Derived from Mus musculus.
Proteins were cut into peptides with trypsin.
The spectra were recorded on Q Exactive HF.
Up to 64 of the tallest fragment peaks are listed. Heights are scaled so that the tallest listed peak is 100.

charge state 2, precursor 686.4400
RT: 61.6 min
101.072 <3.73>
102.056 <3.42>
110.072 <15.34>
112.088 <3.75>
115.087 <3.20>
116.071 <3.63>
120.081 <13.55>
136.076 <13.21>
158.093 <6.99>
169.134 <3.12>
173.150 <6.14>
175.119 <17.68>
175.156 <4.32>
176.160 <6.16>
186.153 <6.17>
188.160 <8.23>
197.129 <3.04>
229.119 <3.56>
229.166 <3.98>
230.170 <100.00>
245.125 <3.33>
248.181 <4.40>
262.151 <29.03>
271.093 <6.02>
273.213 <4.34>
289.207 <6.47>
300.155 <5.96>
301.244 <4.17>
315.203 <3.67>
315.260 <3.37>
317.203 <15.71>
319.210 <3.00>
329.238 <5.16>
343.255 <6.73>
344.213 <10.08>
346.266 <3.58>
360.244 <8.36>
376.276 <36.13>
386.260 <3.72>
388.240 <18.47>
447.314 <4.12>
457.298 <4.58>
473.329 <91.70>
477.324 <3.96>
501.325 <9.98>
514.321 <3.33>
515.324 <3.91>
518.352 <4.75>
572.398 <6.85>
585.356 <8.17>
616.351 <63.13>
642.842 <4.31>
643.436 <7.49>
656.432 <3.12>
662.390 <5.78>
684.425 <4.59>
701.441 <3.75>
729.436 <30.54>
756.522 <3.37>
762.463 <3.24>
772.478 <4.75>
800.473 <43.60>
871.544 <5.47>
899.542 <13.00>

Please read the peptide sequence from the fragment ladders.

A neutral mass of 1370.865 Da follows from the precursor at m/z 686.4400 with charge 2+.

y ions: C-terminus first, starting mass water plus a proton (19.018):
y1 376.276: +357.258 = K(+229.16)
y2 473.329: +97.053 = P
y3 572.398: +99.069 = V
y4 643.436: +71.038 = A
y5 756.522: +113.086 = L/I
y6 871.544: +115.022 = D
What is left from the last y ion to MH+: 500.33 = residues not identified by this step

Start at 1.007 (a proton) and follow the b series from the N-terminus:
b1 317.203: +316.196 = S with the terminal +229.16
b2 388.240: +71.037 = A
b3 501.325: +113.085 = L/I
b4 616.351: +115.026 = D
b5 729.436: +113.085 = L/I
b6 800.473: +71.037 = A
b7 899.542: +99.069 = V
MH+ minus water minus the last b ion: 454.32 = a mass that would fit K(+229.16) + P

The matched sequence, (+229.16)-SALDLAVPK(+229.16), has a theoretical mass of 1370.854 Da. The masses do not tell L from I, so that choice is not read from the ladders.

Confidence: 0.99
Assignments: {"376.276": "y1+", "473.329": "y2+", "572.398": "y3+", "643.436": "y4+", "756.522": "y5+", "871.544": "y6+", "317.203": "b1+", "388.240": "b2+", "501.325": "b3+", "616.351": "b4+", "729.436": "b5+", "800.473": "b6+", "899.542": "b7+", "289.207": "a1+", "360.244": "a2+", "701.441": "a5+", "772.478": "a6+", "169.134": "internal-VP-CO", "197.129": "internal-VP", "229.119": "internal-LD", "300.155": "internal-ALD", "230.170": "tag ion"}